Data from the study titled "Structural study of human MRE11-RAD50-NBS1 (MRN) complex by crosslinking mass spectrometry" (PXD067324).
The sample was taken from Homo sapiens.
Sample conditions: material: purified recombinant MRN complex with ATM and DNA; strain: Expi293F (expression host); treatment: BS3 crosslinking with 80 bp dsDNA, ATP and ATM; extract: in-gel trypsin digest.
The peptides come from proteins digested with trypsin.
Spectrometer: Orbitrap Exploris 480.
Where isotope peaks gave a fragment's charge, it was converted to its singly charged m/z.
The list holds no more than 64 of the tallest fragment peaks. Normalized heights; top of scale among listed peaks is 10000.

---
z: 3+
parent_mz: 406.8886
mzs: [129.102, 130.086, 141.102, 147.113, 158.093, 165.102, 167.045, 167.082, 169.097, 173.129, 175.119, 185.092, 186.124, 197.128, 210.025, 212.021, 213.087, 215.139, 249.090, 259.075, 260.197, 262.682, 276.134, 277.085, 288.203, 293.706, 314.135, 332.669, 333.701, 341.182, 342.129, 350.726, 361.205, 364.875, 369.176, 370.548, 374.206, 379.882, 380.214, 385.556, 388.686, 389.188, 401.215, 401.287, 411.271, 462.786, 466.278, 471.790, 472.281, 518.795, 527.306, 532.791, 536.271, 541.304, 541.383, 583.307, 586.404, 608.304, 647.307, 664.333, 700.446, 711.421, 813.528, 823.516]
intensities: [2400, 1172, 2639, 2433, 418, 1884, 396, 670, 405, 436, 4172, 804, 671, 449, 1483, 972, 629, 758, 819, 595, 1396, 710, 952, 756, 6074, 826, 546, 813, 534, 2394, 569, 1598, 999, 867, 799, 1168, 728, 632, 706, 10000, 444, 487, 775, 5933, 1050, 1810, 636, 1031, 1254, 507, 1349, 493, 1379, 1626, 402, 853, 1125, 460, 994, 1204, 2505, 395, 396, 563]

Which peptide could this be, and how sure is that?
M[+15.9949]EEINK[+57.0215]IIR
Estimated confidence: 90%

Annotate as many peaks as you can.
{"175.119": "y_1", "288.203": "y_2", "401.287": "y_3", "586.404": "y_4", "293.706": "y_4^2+", "700.446": "y_5", "350.726": "y_5^2+", "813.528": "y_6", "471.790": "y_7^2+", "277.085": "b_2", "158.093": "y_1-17", "462.786": "y_7-18^2+", "527.306": "y_8-18^2+", "213.087": "b_2-64", "259.075": "b_2-18", "342.129": "b_3-64", "249.090": "a_2", "385.556": "precursor-64^3+", "401.215": "precursor-17^3+"}

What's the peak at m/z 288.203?
The ion y_2 gives the peak at m/z 288.203; it corresponds to the last 2 residues (IR), charge 1+.